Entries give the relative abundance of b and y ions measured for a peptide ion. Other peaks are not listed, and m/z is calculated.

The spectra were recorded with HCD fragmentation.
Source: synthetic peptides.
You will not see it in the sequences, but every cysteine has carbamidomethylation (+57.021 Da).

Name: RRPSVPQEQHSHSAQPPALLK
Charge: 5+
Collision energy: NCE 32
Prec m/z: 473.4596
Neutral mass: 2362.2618
# M/Z	abundance	annotation
147.113	22	y1
157.108	1	b2++
260.197	14	y2
271.189	5	y5++
298.685	8	b5++
319.715	40	y6++
347.211	2	b6++
373.281	8	y3
405.883	3	b10+++
411.241	15	b7++
434.894	6	b11+++
444.318	11	y4
471.925	13	y13+++
475.762	24	b8++
480.580	37	b12+++
509.591	55	b13+++
533.270	60	b14+++
539.791	15	b9++
541.371	63	y5
575.956	59	b15+++
596.363	2	b5
608.321	22	b10++
638.424	100	y6
640.658	2	b17+++
651.837	20	b11++
664.337	2	b18+++
720.366	6	b12++
763.882	1	b13++
799.401	6	b14++
863.430	9	b15++
END

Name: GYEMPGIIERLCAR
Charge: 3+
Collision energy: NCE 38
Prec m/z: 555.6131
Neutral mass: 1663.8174
# M/Z	abundance	annotation
175.119	15	y1
221.092	31	b2
246.156	1	y2
338.190	6	y5++
350.135	10	b3
406.187	2	y3
459.253	4	y7++
515.795	3	y8++
519.271	4	y4
544.306	15	y9++
592.832	100	y10++
658.352	37	y11++
675.372	2	y5
722.874	30	y12++
END

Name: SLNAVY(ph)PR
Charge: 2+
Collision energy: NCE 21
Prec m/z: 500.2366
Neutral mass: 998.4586
# M/Z	abundance	annotation
175.119	2	y1
201.123	48	b2
272.172	17	y2
315.166	22	b3
343.157	2	y5++
386.203	22	b4
400.179	76	y6++
456.721	5	y7++
485.272	6	b5
515.201	46	y3
614.270	66	y4
685.307	45	y5
728.302	4	b6
799.350	100	y6
END

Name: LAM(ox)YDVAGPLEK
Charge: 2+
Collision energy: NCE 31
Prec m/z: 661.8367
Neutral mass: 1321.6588
# M/Z	abundance	annotation
147.113	14	y1
185.128	37	b2
276.155	19	y2
332.164	36	b3
389.239	3	y3
486.292	33	y4
495.227	3	b4
543.314	76	y5
569.776	11	y10++
605.295	4	y11++
610.254	8	b5
614.351	89	y6
709.323	3	b6
713.419	52	y7
780.360	2	b7
828.446	78	y8
837.381	3	b8
991.509	100	y9
1047.518	2	b10
1138.545	21	y10
1209.582	8	y11
END

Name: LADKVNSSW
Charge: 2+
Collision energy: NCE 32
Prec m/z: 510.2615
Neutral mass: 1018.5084
# M/Z	abundance	annotation
185.128	27	b2
205.097	100	y1
292.129	40	y2
300.155	7	b3
428.250	9	b4
527.319	17	b5
641.362	8	b6
720.367	10	y6
728.394	17	b7
815.426	17	b8
835.394	40	y7
906.432	43	y8
END

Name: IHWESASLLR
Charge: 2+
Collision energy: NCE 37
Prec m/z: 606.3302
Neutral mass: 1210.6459
# M/Z	abundance	annotation
175.119	14	y1
251.150	56	b2
288.203	2	y2
401.287	1	y3
437.230	10	b3
488.319	3	y4
549.788	21	y9++
559.356	4	y5
646.388	21	y6
775.431	40	y7
961.510	100	y8
1098.569	2	y9
END

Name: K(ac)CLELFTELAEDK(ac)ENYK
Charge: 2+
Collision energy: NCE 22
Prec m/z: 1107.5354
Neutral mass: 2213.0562
# M/Z	abundance	annotation
147.113	8	y1
310.176	7	y2
331.143	39	b2
424.219	13	y3
444.228	32	b3
553.262	11	y4
573.270	62	b4
686.354	58	b5
723.367	29	y5
833.423	36	b6
838.394	44	y6
934.470	28	b7
967.437	67	y7
1034.483	24	b16++
1038.474	100	y8
1063.513	45	b8
1151.558	79	y9
1176.597	45	b9
1247.634	37	b10
1280.600	49	y10
1376.677	13	b11
1381.648	85	y11
1528.717	100	y12
1641.801	36	y13
1661.809	8	b13
1770.843	10	y14
END

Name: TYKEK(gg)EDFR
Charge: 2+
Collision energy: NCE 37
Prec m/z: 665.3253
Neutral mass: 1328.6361
# M/Z	abundance	annotation
175.119	11	y1
265.118	3	b2
322.187	100	y2
437.214	8	y3
522.256	6	b4
533.270	18	y7++
566.257	11	y4
614.801	4	y8++
808.395	28	y5
937.437	56	y6
1008.463	6	b7
1065.532	48	y7
END

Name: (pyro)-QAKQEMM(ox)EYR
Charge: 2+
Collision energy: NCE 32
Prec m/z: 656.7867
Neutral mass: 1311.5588
# M/Z	abundance	annotation
175.119	100	y1
311.171	31	b3
338.182	81	y2
439.230	62	b4
467.225	25	y3
565.752	41	y8++
568.273	31	b5
614.260	33	y4
699.313	10	b6
745.301	62	y5
874.343	88	y6
1002.402	61	y7
END